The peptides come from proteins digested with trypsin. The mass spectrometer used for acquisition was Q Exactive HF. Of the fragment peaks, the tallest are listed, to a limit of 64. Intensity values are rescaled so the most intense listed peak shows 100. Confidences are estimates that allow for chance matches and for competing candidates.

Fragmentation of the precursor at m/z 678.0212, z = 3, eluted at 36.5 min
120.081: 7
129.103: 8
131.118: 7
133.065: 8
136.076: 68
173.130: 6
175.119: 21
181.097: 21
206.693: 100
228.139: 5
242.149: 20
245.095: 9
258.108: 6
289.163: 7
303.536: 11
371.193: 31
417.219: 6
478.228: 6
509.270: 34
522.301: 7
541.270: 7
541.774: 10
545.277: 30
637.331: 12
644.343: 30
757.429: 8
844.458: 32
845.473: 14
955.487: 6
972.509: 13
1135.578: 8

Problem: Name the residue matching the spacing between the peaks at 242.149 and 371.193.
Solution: A difference of 129.044 is observed; it matches glutamate (E), residue mass 129.043.

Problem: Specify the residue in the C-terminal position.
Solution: Arginine (R).

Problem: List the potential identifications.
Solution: IQEIVNAEYQSLVQQNR
Conf.: 0.99
Runners-up: n/a

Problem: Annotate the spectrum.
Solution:
136.076	imm(Y)
844.458	y7
371.193	b3
545.277	y4
644.343	y5
175.119	y1
242.149	b2
972.509	y8
1135.578	y9
757.429	y6
289.163	y2
417.219	y3
955.487	y8-NH3
258.108	QE internal

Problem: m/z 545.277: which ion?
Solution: Ion y4 is the peak at m/z 545.277: the last 4 residues (QQNR), charge 1+.